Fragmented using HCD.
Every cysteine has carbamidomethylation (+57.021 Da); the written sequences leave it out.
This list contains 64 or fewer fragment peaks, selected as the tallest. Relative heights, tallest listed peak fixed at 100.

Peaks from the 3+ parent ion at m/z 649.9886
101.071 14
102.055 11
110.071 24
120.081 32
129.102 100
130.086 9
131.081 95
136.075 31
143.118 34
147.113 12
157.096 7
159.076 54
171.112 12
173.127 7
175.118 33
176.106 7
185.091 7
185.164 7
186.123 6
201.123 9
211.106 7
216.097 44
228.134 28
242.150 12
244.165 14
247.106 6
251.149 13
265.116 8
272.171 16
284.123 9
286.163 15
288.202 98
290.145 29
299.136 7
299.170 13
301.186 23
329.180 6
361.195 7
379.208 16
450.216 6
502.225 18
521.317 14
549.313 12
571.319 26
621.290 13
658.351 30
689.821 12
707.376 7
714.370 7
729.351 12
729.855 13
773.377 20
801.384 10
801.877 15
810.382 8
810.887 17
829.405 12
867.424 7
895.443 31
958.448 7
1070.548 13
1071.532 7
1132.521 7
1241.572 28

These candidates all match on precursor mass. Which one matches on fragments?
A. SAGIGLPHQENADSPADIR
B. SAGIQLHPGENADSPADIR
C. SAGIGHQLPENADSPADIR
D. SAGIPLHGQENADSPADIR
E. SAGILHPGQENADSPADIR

It is B, SAGIQLHPGENADSPADIR. b and y ion matches: 12 for A, 15 for B, 12 for C, 12 for D and 12 for E.

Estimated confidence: very strong
Fragment assignments:
288.202: y2
131.081: a2
159.076: b2
216.097: b3
143.118: int(GI-CO)
175.118: y1
895.443: y17²⁺
658.351: y6
1241.572: y12
571.319: y5
110.071: imm(H)
301.186: a4
773.377: y7
379.208: int(QLH)
801.877: y15-NH3²⁺
286.163: y5²⁺
101.071: imm(Q)
251.149: int(LH)
299.170: int(GIQ)
621.290: y12²⁺
242.150: int(IQ)
171.112: int(GI)
689.821: y13²⁺
102.055: imm(E)
801.384: y15-H2O²⁺
284.123: int(PGE)
958.448: y9
157.096: int(SP-CO)
707.376: b7
185.091: int(SP)
329.180: b4